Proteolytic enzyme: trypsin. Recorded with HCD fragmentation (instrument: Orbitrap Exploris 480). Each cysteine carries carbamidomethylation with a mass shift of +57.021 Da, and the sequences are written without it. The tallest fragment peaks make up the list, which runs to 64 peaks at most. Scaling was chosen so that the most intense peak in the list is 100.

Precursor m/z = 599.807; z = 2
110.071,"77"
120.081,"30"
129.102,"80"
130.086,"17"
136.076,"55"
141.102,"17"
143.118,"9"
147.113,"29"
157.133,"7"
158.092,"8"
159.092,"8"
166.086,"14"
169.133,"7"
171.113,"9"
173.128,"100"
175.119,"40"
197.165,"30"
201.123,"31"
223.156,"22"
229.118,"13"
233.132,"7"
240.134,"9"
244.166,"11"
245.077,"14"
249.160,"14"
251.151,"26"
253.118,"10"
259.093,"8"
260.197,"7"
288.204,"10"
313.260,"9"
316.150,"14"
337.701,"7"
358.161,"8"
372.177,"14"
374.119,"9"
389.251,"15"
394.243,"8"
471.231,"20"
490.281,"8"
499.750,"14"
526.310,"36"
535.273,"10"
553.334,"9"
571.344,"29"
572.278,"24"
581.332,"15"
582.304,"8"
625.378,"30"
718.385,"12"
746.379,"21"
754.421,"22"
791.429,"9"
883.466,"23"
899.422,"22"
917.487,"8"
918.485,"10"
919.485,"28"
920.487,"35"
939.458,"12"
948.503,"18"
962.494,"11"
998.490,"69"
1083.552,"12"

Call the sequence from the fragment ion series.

The precursor appears at m/z 599.807 with charge 2+; its neutral mass is 1197.599 Da.

y ladder, starting at 19.018 for water plus a proton, read from the C-terminus:
y1 175.119: +156.101 = R
y2 288.204: +113.085 = L/I
y3 389.251: +101.047 = T
y4 526.310: +137.059 = H
y5 625.378: +99.068 = V
y6 754.421: +129.043 = E
y7 883.466: +129.045 = E
y8 998.490: +115.024 = D
Final y -> MH+: 200.12 = a gap that could be L/I + S, or T + V

From a start of one proton (1.007), the b ions read from the N-terminal end:
b2 201.123: +200.116 = a gap that could be L/I + S, or T + V
b3 316.150: +115.027 = D

Combined: {200.116}DEEVHTLR. These steps give only the mass of each gap. Each L may be isoleucine.

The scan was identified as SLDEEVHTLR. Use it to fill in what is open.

200.116: SL, 200.116 by calculation
Whole peptide: calculated 1197.599 Da, measured 1197.599.

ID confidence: 99%
Fragment matches: 175.12: y1; 288.20: y2; 389.25: y3; 526.31: y4; 625.38: y5; 754.42: y6; 883.47: y7; 998.49: y8; 499.75: y8^2; 201.12: b2; 316.15: b3; 158.09: y1-17; 173.13: a2; 358.16: int(LDE); 374.12: int(DEE); 110.07: imm H